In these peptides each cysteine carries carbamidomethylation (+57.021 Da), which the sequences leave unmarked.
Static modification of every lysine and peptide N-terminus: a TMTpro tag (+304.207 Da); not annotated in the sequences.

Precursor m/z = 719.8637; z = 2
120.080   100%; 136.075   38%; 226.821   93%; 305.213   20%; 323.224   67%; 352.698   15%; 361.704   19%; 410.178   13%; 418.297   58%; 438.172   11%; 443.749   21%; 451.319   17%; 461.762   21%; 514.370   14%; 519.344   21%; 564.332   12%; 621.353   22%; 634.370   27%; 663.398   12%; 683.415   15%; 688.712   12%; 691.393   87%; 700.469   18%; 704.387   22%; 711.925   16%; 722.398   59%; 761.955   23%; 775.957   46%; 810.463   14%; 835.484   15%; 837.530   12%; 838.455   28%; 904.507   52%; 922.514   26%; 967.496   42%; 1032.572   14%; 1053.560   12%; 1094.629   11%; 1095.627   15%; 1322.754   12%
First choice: TGTGTISMFGY (99%)
Formula: C58[13C]7H100N12[15N]2O20S
Theoretical neutral mass: 1437.7135 Da
Error: -0.4 ppm
Explained intensity: 33%
Backbone bonds with an ion: 6 of 10
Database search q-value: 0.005
Source protein: Thymidylate synthase (thyA, Q6MID2)
Precursor neutral mass: 1437.713 Da
Peak labels: immonium F (120.080), b5 (722.398), b7-H2O (904.507), immonium Y (136.075), b7 (922.514), b5-H2O (704.387), b4 (621.353), tag ion (305.213), b6 (835.484), b3 (564.332), b8 (1053.560)

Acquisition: The digest was prepared with trypsin. The mass spectrometer was Orbitrap Fusion Lumos.